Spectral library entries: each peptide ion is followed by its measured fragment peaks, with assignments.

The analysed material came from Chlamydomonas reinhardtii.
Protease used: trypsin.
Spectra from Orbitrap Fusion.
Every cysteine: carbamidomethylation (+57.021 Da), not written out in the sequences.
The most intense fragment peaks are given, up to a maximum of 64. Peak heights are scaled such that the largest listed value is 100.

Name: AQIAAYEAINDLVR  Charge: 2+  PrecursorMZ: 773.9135
{200.1028, 100} b2+
{1092.5704, 69} y9+
{1093.5885, 53}
{800.4607, 36} y7+
{929.5065, 32} y8+
{1234.6418, 29} y11+
{729.4233, 22} y6+
{1163.6058, 21} y10+
{313.1854, 20} b3+
{616.3464, 18} y5+
{199.3082, 17}
{136.0752, 17} immonium Y
{123.0795, 16}
Certainty: 99%